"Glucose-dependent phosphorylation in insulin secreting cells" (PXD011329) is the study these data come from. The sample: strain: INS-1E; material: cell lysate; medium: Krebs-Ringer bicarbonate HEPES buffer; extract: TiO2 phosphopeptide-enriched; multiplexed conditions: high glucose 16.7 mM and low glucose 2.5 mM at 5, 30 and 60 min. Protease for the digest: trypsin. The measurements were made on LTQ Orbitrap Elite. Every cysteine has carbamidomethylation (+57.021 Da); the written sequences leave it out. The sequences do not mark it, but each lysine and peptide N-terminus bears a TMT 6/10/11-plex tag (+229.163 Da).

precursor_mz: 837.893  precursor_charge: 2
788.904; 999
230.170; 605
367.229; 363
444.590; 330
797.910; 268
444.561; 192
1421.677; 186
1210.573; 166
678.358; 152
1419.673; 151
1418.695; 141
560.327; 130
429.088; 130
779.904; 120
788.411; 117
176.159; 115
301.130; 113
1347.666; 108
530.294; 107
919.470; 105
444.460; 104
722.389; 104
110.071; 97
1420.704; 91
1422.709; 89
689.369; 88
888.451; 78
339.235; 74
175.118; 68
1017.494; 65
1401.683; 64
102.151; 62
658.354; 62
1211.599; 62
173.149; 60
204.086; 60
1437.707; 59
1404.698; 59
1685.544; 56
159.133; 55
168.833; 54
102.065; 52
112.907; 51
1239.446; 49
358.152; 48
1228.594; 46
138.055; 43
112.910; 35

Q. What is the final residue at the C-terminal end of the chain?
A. Aspartate (D)

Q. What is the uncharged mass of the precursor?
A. By the relation M = (m/z − 1.00728) × 2, M is 1673.771 Da.

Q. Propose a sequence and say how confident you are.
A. HYQTEEKS[Phospho]D 99%

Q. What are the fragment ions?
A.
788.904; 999 [prec-H3PO4++]
230.170; 605 [tag ion]
367.229; 363 [b1+]
444.590; 330 [unknown]
797.910; 268 [unknown]
444.561; 192 [unknown]
1421.677; 186 [unknown]
1210.573; 166 [y8-H3PO4+]
678.358; 152 [unknown]
1419.673; 151 [unknown]
1418.695; 141 [unknown]
560.327; 130 [y3-H3PO4+]
429.088; 130 [unknown]
779.904; 120 [unknown]
788.411; 117 [unknown]
176.159; 115 [unknown]
301.130; 113 [unknown]
1347.666; 108 [unknown]
530.294; 107 [b2+]
919.470; 105 [y6-H3PO4+]
444.460; 104 [unknown]
722.389; 104 [b8-H3PO4++]
110.071; 97 [immonium H]
1420.704; 91 [unknown]
1422.709; 89 [unknown]
689.369; 88 [y4-H3PO4+]
888.451; 78 [b5+]
339.235; 74 [a1+]
175.118; 68 [unknown]
1017.494; 65 [b6+]
1401.683; 64 [unknown]
102.151; 62 [unknown]
658.354; 62 [b3+]
1211.599; 62 [unknown]
173.149; 60 [unknown]
204.086; 60 [unknown]
1437.707; 59 [unknown]
1404.698; 59 [unknown]
1685.544; 56 [unknown]
159.133; 55 [unknown]
168.833; 54 [unknown]
102.065; 52 [unknown]
112.907; 51 [unknown]
1239.446; 49 [unknown]
358.152; 48 [unknown]
1228.594; 46 [unknown]
138.055; 43 [unknown]
112.910; 35 [unknown]

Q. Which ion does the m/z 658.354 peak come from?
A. m/z 658.354 corresponds to b3+, i.e. the first 3 residues (HYQ), charge 1+.

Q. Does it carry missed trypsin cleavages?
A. Missed sites: 1, after K7.

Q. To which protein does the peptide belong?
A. General transcription factor IIF subunit 2 (Gtf2f2, Q01750), residues 241 to 249.